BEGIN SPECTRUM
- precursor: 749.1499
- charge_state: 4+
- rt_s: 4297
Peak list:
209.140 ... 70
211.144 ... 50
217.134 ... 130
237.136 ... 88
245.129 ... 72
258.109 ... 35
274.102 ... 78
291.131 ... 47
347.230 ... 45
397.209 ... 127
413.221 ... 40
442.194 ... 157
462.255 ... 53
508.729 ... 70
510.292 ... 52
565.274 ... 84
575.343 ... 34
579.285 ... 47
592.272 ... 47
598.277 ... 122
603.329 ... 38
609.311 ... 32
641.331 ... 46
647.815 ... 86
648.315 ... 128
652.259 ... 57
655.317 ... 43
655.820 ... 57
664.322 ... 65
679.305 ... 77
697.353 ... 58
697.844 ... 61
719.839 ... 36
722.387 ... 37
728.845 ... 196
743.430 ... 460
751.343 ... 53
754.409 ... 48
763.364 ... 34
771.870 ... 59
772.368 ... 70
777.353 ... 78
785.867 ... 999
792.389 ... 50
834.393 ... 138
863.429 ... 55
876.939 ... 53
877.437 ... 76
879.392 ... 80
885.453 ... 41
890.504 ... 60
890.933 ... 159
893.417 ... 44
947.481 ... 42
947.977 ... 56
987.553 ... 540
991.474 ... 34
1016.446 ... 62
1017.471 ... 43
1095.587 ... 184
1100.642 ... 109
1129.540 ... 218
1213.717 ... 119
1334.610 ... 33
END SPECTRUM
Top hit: HVNDDAVQHLPTENPIILPFPAIDLSK [0.99]
Molecular formula: C136H213N35O41; Calculated monoisotopic mass: 2992.5658 Da; Mass error: +1.6 ppm; Order not shown by the fragments: H1-V2, N3-A6, P11-T12, P21-A22, L25-K27
Fragment annotation: 347.230 = y3, 462.255 = y4, 575.343 = y5, 743.430 = y7, 890.504 = y8, 987.553 = y9, 1100.642 = y10, 1213.717 = y11, 237.136 = b2, 652.259 = b6, 751.343 = b7, 879.392 = b8, 1016.446 = b9, 508.729 = b9^2+, 1129.540 = b10, 565.274 = b10^2+, 664.322 = b12^2+, 728.845 = b13^2+, 785.867 = b14^2+, 834.393 = b15^2+, 890.933 = b16^2+, 947.481 = b17^2+, 655.317 = b12-H2O^2+, 655.820 = b12-NH3^2+, 719.839 = b13-H2O^2+, 777.353 = b14-NH3^2+, 209.140 = a2, 211.144 = int. LP, 217.134 = int. PF-CO, 245.129 = int. PF, 397.209 = int. PAID, 413.221 = int. PFPA, 442.194 = int. PTEN, 510.292 = int. PAIDL, 641.331 = int. PFPAID, 947.977 = b17^2+ isotope

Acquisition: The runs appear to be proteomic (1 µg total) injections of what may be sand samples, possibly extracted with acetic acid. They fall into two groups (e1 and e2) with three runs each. The peptides result from digestion with trypsin. Fragmentation technique: HCD.